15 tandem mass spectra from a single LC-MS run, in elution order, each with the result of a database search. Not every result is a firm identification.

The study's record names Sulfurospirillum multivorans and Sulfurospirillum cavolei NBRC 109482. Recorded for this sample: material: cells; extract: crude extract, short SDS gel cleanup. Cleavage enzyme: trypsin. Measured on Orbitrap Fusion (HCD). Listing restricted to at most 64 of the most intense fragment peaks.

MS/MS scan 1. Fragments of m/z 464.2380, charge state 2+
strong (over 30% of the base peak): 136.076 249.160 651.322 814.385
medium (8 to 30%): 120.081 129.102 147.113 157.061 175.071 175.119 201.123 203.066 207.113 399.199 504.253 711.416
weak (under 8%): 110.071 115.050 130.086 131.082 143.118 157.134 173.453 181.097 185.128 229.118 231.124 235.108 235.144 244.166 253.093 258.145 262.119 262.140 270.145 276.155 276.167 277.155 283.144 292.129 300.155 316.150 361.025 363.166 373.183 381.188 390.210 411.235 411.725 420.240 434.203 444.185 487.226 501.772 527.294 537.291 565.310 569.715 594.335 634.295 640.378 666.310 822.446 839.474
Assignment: IYFNNTR
Posterior probability: 0.99
Formula: C42H62N12O12 | Neutral mass: 926.461 Da
Fragment annotation: 120.081 is imm. F | 136.076 is imm. Y | 175.119 is y1 | 249.160 is a2 | 262.119 is int. FN | 276.167 is y2 | 277.155 is b2 | 373.183 is y3-NH3 | 390.210 is y3 | 487.226 is y4-NH3 | 504.253 is y4 | 634.295 is b5-H2O | 651.322 is y5 | 814.385 is y6
Likely interfering peptide: SDIAYQALKHDK (3+), giving 147.113 is y1 | 203.066 is b2 | 262.140 is y2 | 316.150 is b3 | 399.199 is y3 | 527.294 is y4 | 640.378 is y5 | 711.416 is y6 | 839.474 is y7

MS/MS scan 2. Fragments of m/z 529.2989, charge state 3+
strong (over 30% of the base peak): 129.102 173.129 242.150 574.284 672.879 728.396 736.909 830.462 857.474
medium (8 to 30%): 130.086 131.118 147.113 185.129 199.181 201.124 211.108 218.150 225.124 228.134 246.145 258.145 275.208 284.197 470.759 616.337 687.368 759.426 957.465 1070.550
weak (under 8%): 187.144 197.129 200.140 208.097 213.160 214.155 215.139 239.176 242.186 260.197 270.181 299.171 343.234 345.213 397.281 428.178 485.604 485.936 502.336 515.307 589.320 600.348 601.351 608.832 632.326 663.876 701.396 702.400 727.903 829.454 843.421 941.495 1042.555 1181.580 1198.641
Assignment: LQLSDREIENLKK
Posterior probability: 0.90
Formula: C68H120N20O23 | Neutral mass: 1584.875 Da
Fragment annotation: 129.102 is y1-H2O | 130.086 is y1-NH3 | 147.113 is y1 | 214.155 is a2 | 225.124 is b2-NH3 | 242.150 is b2 | 275.208 is y2 | 502.336 is y4 | 515.307 is y8++ | 616.337 is y10++ | 663.876 is y11-H2O++ | 672.879 is y11++ | 727.903 is y12-H2O++ | 728.396 is y12-NH3++ | 736.909 is y12++ | 1181.580 is b10-NH3

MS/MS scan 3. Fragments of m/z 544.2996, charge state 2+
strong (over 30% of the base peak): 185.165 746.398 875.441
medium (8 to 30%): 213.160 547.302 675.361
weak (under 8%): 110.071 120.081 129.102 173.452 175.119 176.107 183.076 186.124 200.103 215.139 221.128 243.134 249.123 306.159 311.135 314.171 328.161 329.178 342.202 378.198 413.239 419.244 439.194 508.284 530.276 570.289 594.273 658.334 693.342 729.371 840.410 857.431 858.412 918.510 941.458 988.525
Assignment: VIEAQQLMR
Posterior probability: 0.99
Formula: C46H82N14O14S | Neutral mass: 1086.585 Da
Fragment annotation: 175.119 is y1 | 185.165 is a2 | 200.103 is int. AQ | 213.160 is b2 | 215.139 is int. IE-CO | 243.134 is int. IE | 306.159 is y2 | 314.171 is int. IEA | 328.161 is int. AQQ | 342.202 is b3 | 413.239 is b4 | 419.244 is y3 | 530.276 is y4-NH3 | 547.302 is y4 | 658.334 is y5-NH3 | 675.361 is y5 | 729.371 is y6-NH3 | 746.398 is y6 | 857.431 is y7-H2O | 858.412 is y7-NH3 | 875.441 is y7 | 988.525 is y8
Likely interfering peptide: FTFVTDSGSK (2+), giving 249.123 is b2 | 378.198 is y4 | 594.273 is y6 | 693.342 is y7 | 840.410 is y8 | 941.458 is y9

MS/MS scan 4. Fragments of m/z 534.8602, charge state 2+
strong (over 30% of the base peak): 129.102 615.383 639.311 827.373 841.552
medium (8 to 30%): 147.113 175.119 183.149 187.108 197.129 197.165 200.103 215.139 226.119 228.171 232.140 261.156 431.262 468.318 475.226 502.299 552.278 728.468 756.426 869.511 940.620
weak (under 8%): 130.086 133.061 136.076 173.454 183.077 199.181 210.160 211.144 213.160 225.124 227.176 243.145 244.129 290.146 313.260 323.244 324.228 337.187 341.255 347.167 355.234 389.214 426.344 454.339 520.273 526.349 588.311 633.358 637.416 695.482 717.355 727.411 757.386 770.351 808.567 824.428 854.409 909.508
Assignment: KVLIIAGINK
Posterior probability: 0.99
Formula: C50H93N13O12 | Neutral mass: 1067.706 Da
Fragment annotation: 129.102 is y1-H2O | 130.086 is y1-NH3 | 147.113 is y1 | 210.160 is b2-H2O | 211.144 is b2-NH3 | 228.171 is b2 | 243.145 is y2-H2O | 244.129 is y2-NH3 | 261.156 is y2 | 313.260 is a3 | 323.244 is b3-H2O | 324.228 is b3-NH3 | 341.255 is b3 | 355.234 is int. IIAG | 426.344 is a4 | 431.262 is y4 | 454.339 is b4 | 502.299 is y5 | 526.349 is p-NH3++ | 615.383 is y6 | 695.482 is b7 | 728.468 is y7 | 808.567 is b8 | 841.552 is y8 | 940.620 is y9

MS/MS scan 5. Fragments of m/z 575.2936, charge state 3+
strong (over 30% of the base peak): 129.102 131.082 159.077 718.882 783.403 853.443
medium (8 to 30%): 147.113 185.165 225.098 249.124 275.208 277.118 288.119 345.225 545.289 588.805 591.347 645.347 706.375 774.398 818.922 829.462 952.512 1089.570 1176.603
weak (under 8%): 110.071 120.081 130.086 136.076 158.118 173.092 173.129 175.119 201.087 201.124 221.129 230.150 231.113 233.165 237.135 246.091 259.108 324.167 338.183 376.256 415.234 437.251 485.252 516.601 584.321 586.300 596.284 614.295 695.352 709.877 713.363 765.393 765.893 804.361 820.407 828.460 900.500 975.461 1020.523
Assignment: SAEFLSHVFDNTTKK
Posterior probability: 0.99
Formula: C77H118N20O25 | Neutral mass: 1722.859 Da
Fragment annotation: 110.071 is imm. H | 120.081 is imm. F | 129.102 is y1-H2O | 130.086 is y1-NH3 | 131.082 is a2 | 147.113 is y1 | 159.077 is b2 | 173.092 is int. AE-CO | 173.129 is int. LS-CO | 201.087 is int. AE | 201.124 is int. LS | 225.098 is int. SH | 230.150 is y4-H2O++ | 237.135 is int. HV | 249.124 is int. EF-CO | 259.108 is int. EF-H2O | 275.208 is y2 | 277.118 is int. EF | 288.119 is b3 | 324.167 is int. SHV | 338.183 is int. LSH | 376.256 is y3 | 437.251 is int. LSHV | 485.252 is int. FLSH | 545.289 is y9++ | 588.805 is y10++ | 591.347 is y5 | 645.347 is y11++ | 706.375 is y6 | 709.877 is y12-H2O++ | 718.882 is y12++ | 774.398 is y13-H2O++ | 783.403 is y13++ | 818.922 is y14++ | 853.443 is y7 | 952.512 is y8 | 1089.570 is y9 | 1176.603 is y10

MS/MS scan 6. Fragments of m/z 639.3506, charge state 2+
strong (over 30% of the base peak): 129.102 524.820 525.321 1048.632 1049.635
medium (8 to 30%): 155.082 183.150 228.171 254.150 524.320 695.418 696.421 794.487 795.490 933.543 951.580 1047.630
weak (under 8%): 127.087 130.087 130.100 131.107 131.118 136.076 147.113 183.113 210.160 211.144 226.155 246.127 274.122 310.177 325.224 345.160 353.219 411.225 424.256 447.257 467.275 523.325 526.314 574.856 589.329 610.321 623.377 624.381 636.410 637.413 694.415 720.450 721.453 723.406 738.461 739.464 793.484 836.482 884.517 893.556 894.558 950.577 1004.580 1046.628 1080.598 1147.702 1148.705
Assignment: LC[Carbamidomethyl]APLLYGGSVK
Posterior probability: 0.90
Formula: C58H96N14O16S | Neutral mass: 1276.687 Da
Fragment annotation: 129.102 is y1-H2O | 130.087 is y1-NH3 | 136.076 is imm. Y | 147.113 is y1 | 228.171 is y2-H2O | 246.127 is a2 | 274.122 is b2 | 345.160 is b3 | 447.257 is y5 | 467.275 is y9++ | 610.321 is y6 | 723.406 is y7 | 836.482 is y8 | 933.543 is y9 | 1004.580 is y10

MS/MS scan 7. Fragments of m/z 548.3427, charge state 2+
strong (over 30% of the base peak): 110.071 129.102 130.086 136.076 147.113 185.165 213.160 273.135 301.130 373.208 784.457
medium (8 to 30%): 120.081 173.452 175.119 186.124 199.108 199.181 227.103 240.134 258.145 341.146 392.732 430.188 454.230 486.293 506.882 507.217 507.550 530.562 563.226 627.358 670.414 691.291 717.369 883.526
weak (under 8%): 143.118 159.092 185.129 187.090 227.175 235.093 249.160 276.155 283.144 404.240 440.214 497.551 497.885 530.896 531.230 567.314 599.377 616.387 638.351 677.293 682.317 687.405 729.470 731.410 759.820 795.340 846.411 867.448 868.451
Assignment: VLVPNELLAK
Posterior probability: 0.90
Formula: C51H90N12O14 | Neutral mass: 1094.671 Da
Fragment annotation: 129.102 is y1-H2O | 130.086 is y1-NH3 | 147.113 is y1 | 185.165 is a2 | 213.160 is b2 | 341.146 is int. PNE | 392.732 is y7++ | 440.214 is int. VPNE | 454.230 is int. PNEL | 567.314 is int. PNELL | 638.351 is int. PNELLA | 687.405 is y6 | 784.457 is y7 | 883.526 is y8

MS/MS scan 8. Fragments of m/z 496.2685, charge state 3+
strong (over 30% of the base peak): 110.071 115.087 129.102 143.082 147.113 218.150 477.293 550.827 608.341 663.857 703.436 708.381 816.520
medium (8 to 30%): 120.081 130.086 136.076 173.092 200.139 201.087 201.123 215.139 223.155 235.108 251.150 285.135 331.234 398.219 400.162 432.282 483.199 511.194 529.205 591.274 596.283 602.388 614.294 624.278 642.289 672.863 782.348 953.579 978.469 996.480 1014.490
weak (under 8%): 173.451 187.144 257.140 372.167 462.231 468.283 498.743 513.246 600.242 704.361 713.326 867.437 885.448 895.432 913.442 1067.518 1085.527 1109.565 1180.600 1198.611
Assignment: VAM[Oxidation]IAPIALEEGTR
Posterior probability: 0.60
Close rivals: other, 0.40
Neutral mass: 1485.784 Da
Fragment annotation: 462.231 is y4 | 591.274 is y5 | 704.361 is y6

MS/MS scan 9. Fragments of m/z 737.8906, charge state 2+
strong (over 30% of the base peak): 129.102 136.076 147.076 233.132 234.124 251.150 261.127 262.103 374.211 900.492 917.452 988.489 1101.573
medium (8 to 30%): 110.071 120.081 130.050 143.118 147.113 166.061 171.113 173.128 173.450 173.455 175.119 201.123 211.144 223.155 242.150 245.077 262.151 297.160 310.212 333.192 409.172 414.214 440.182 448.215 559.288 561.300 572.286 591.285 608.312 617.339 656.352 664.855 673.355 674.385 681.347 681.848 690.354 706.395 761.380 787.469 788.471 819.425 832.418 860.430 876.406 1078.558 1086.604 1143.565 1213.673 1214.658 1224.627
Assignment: LHYNKPLSLFDQ
Posterior probability: 0.99
Formula: C69H103N17O19 | Neutral mass: 1473.767 Da
Fragment annotation: 110.071 is imm. H | 120.081 is imm. F | 130.050 is y1-NH3 | 136.076 is imm. Y | 147.076 is y1 | 223.155 is a2 | 245.077 is y2-NH3 | 251.150 is b2 | 262.103 is y2 | 409.172 is y3 | 414.214 is b3 | 656.352 is b5 | 664.855 is b11++ | 673.355 is int. PLSLFD | 681.347 is y11++ | 681.848 is y11++ isotope | 819.425 is y7 | 1213.673 is b10 | 1224.627 is y10

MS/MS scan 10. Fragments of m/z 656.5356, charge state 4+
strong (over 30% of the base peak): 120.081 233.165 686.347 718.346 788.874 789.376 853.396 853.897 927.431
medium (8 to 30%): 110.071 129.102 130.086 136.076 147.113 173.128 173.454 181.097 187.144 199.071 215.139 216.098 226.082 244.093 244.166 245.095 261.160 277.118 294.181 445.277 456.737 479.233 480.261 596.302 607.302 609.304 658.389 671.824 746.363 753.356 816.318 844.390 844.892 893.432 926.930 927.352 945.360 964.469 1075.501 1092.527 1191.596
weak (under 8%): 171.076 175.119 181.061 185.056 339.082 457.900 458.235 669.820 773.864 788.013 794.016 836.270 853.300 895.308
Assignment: NEESAHEDFEPM[Oxidation]VQAFHEWFK
Posterior probability: 0.99
Formula: C118H159N29O38S | Neutral mass: 2622.113 Da
Fragment annotation: 110.071 is imm. H | 120.081 is imm. F | 129.102 is y1-H2O | 130.086 is y1-NH3 | 147.113 is y1 | 216.098 is a2 | 226.082 is b2-H2O | 244.093 is b2 | 294.181 is y2 | 479.233 is y11+++ | 480.261 is y3 | 596.302 is y9++ | 609.304 is y4 | 669.820 is y10++ | 686.347 is y11-CH4SO++ | 718.346 is y11++ | 746.363 is y5 | 773.864 is y12-H2O++ | 794.016 is y19+++ | 893.432 is y6 | 895.308 is b8-NH3 | 964.469 is y7 | 1075.501 is y8-NH3 | 1092.527 is y8 | 1191.596 is y9

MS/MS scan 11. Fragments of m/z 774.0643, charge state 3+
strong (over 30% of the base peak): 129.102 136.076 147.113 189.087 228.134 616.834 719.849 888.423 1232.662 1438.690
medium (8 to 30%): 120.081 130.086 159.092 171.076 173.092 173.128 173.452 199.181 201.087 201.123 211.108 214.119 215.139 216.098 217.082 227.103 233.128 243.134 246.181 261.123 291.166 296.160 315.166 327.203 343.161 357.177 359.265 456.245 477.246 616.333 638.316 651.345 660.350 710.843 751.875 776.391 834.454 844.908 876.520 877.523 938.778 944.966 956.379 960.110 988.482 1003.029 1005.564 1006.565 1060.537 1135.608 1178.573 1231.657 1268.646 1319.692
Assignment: EALENVLIPYTEDENKAMLK
Posterior probability: 0.90
Formula: C102H166N24O35S | Neutral mass: 2319.171 Da
Fragment annotation: 129.102 is y1-H2O | 130.086 is y1-NH3 | 136.076 is imm. Y | 147.113 is y1 | 173.092 is a2 | 201.087 is b2 | 296.160 is b3-H2O | 327.203 is int. NVL | 343.161 is int. ENV | 357.177 is int. LEN | 456.245 is int. LENV | 638.316 is b6-H2O | 710.843 is y12-H2O++ | 719.849 is y12++ | 776.391 is y13++ | 1178.573 is y10 | 1438.690 is y12

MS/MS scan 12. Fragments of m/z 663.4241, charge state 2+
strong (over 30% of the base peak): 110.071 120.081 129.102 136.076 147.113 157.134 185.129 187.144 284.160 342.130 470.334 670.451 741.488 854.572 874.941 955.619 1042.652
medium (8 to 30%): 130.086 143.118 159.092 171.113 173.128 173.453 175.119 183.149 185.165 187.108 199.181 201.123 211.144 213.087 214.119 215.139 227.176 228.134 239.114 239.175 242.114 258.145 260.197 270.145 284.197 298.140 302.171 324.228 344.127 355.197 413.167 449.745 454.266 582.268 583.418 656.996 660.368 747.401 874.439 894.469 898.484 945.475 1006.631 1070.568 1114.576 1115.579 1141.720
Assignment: LAVSTLASLPLLK
Posterior probability: 0.99
Formula: C62H112N14O17 | Neutral mass: 1324.834 Da
Fragment annotation: 129.102 is y1-H2O | 130.086 is y1-NH3 | 147.113 is y1 | 157.134 is a2 | 185.129 is b2 | 258.145 is int. AVS | 260.197 is y2 | 284.160 is int. STL-H2O | 284.197 is b3 | 302.171 is int. STL | 324.228 is int. LPL | 454.266 is b5-H2O | 470.334 is y4 | 583.418 is y5 | 670.451 is y6 | 741.488 is y7 | 854.572 is y8 | 955.619 is y9 | 1042.652 is y10 | 1141.720 is y11

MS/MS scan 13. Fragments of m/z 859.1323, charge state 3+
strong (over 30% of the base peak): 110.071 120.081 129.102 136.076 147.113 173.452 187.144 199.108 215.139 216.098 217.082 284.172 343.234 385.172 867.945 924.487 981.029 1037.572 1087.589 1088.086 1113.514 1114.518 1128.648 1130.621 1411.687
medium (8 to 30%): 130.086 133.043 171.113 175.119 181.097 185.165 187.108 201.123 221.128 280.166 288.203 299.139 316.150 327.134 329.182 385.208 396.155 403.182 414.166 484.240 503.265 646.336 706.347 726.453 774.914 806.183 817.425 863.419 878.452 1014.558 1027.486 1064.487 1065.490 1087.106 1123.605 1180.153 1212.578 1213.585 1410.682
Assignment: TDVSVLLLGESGVGKELFANYVHK
Posterior probability: 0.90
Formula: C117H187N29O36 | Neutral mass: 2574.375 Da
Fragment annotation: 110.071 is imm. H | 120.081 is imm. F | 129.102 is y1-H2O | 130.086 is y1-NH3 | 136.076 is imm. Y | 147.113 is y1 | 171.113 is int. LG | 187.108 is int. VS | 217.082 is b2 | 284.172 is y2 | 316.150 is b3 | 385.172 is b4-H2O | 403.182 is b4 | 484.240 is b5-H2O | 774.914 is y14++ | 867.945 is y16++ | 878.452 is y7 | 924.487 is y17++ | 981.029 is y18++ | 1037.572 is y19++ | 1087.106 is y20++ | 1130.621 is y21++ | 1180.153 is y22++

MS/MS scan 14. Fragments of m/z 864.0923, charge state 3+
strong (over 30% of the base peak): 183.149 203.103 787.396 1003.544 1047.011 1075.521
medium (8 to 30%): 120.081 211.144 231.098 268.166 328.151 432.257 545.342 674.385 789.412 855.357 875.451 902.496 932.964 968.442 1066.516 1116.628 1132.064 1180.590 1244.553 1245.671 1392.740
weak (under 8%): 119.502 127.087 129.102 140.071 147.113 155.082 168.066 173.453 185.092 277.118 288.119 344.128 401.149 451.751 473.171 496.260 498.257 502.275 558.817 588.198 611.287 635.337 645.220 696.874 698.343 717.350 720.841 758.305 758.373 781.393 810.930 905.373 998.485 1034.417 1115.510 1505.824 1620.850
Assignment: TEPIGPMDEDLFELTLDEIREK
Posterior probability: 0.99
Formula: C113H180N26O41S | Neutral mass: 2589.255 Da
Fragment annotation: 120.081 is imm. F | 127.087 is int. GP-CO | 129.102 is y1-H2O | 147.113 is y1 | 155.082 is int. GP | 183.149 is int. PI-CO | 203.103 is a2 | 211.144 is int. PI | 231.098 is b2 | 268.166 is int. PIG | 277.118 is int. FE | 328.151 is b3 | 344.128 is int. PMD | 401.149 is int. GPMD | 432.257 is y3 | 451.751 is y7++ | 473.171 is int. PMDE | 496.260 is int. PIGPM | 498.257 is b5 | 502.275 is y8++ | 545.342 is y4 | 558.817 is y9++ | 588.198 is int. PMDED | 611.287 is int. PIGPMD | 674.385 is y5 | 696.874 is y11++ | 787.396 is y20+++ | 789.412 is y6 | 810.930 is y13++ | 875.451 is y14++ | 902.496 is y7 | 932.964 is y15++ | 998.485 is y16++ | 1003.544 is y8 | 1047.011 is y17++ | 1066.516 is y18-H2O++ | 1075.521 is y18++ | 1116.628 is y9 | 1132.064 is y19++ | 1180.590 is y20++ | 1245.671 is y10 | 1392.740 is y11 | 1505.824 is y12 | 1620.850 is y13

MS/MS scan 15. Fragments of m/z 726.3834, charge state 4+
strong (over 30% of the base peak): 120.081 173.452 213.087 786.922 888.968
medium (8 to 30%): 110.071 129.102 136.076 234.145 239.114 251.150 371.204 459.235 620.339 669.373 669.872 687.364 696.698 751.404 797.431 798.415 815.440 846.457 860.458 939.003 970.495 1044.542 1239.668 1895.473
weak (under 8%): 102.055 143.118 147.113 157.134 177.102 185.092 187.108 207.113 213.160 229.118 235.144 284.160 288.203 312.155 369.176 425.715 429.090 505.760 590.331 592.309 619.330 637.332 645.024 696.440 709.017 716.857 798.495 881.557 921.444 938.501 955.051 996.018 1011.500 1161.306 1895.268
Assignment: QPHLPLEPDVGFAYVNDEGKLIVHSK
Posterior probability: 0.99
Formula: C133H204N34O39 | Neutral mass: 2901.504 Da
Fragment annotation: 102.055 is imm. E | 110.071 is imm. H | 120.081 is imm. F | 129.102 is y1-H2O | 136.076 is imm. Y | 147.113 is y1 | 177.102 is y3-H2O++ | 185.092 is int. PD-CO | 213.087 is int. PD | 213.160 is int. IV | 234.145 is y2 | 251.150 is int. HL | 312.155 is int. PDV | 369.176 is int. PDVG | 371.204 is y3 | 459.235 is b4-NH3 | 592.309 is b11++ | 620.339 is y11++ | 669.373 is b6-NH3 | 669.872 is y12++ | 696.440 is y6 | 696.698 is y19+++ | 751.404 is y13++ | 786.922 is y14++ | 797.431 is b7-H2O | 798.415 is b7-NH3 | 815.440 is b7 | 860.458 is y15++ | 881.557 is y8 | 888.968 is y16++ | 938.501 is y17++ | 939.003 is y17++ isotope | 996.018 is y18++ | 1044.542 is y19++ | 1239.668 is y11